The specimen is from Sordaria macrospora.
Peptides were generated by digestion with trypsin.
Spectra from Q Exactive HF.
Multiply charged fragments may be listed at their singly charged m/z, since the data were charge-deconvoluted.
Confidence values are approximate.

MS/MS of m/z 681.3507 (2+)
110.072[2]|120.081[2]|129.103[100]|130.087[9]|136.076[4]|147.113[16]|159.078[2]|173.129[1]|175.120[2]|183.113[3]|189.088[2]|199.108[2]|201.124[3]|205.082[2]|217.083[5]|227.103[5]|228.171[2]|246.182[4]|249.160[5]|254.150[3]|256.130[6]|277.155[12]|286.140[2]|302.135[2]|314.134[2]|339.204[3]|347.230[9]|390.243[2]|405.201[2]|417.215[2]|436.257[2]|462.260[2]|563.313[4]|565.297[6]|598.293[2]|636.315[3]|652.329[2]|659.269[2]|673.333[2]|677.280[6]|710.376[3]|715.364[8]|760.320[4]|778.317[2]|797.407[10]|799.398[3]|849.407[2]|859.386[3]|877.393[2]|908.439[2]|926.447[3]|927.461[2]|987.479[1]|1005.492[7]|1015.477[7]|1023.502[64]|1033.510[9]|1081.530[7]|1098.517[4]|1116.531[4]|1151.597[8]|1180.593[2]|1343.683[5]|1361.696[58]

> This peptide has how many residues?
It contains 12 residues.

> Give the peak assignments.
y(1) +K (147.113) | y(2) +V (246.182) | y(3) +T (347.230) | y(4) +D (462.260) | y(6) +FT (710.376) | y(7) +S (797.407) | y(8) +E (926.447) | y(9) +P (1023.502) | y(10) +K (1151.597) | b(3) +[-17.0265]-QVK (339.204) | b(4) +P (436.257) | b(5) +E (565.297) | b(6) +S (652.329) | b(7) +F (799.398) | b(9) +TD (1015.477) | b(10) +T (1116.531) | y(1)-H2O (129.103) | y(1)-NH3 (130.087) | y(2)-H2O (228.171) | y(8)-H2O (908.439) | y(9)-H2O (1005.492) | b(10)-H2O (1098.517) | a(2) (183.113) | a(9) (987.479) | precursor (1361.696) | internal-PES (314.134) | internal-PESFTD (677.280) | immonium F (120.081)

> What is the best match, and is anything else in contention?
[-17.0265]-QVKPESFTDTVK
Confidence in the match: near certain, 99%

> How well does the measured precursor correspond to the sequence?
The error is -0.4 ppm, given a calculated m/z of 681.3510.